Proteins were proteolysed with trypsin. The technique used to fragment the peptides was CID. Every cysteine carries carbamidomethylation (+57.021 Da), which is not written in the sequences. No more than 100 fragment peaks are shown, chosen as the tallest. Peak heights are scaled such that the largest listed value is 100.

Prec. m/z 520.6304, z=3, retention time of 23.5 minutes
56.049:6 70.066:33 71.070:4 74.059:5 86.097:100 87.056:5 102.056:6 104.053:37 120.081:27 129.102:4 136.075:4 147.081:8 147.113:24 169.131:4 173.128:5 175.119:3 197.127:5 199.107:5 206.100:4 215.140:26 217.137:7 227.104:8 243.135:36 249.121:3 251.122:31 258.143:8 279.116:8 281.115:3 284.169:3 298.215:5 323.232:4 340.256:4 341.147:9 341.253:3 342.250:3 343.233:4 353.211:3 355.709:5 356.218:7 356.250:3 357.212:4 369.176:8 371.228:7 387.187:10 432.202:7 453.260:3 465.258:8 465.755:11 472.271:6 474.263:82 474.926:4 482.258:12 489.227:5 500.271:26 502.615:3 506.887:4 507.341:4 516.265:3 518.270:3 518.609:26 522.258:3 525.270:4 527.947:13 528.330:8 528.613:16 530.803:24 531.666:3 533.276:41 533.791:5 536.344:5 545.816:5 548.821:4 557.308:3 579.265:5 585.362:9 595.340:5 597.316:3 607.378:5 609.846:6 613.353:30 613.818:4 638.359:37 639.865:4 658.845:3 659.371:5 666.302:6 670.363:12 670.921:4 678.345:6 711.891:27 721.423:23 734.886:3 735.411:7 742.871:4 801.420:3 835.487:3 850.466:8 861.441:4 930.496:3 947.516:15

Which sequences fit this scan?
- LEISGLPENAYLLK, probability 0.99

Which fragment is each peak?
y1 147.113, y1^2 74.059, y4 536.344, y5 607.378, y6 721.423, y7 850.466, y8 947.516, y8^2 474.263, y9^2 530.803, y12^2 659.371, b2 243.135, b3 356.218, b5 500.271, b6 613.353, y1-H2O 129.102, y3-NH3 356.250, y8-NH3 930.496, y8-H2O^2 465.258, y8-NH3^2 465.755, b5-H2O 482.258, b6-H2O 595.340, a2 215.140, a6 585.362, internal-PE-CO 199.107, internal-PE 227.104, internal-ISG 258.143, internal-PEN 341.147, internal-ISGL 371.228, internal-EISG 387.187, imm(P) 70.066, imm(L/I) 86.097, imm(N) 87.056, imm(E) 102.056, imm(Y) 136.075, imm(P) iso1 71.070

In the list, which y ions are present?
y1, y4, y5, y6, y7, y8, y9 and y12.

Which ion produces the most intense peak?
Peak at m/z 86.097, assigned imm(L/I): the immonium ion of leucine or isoleucine.

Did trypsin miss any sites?
Zero missed sites.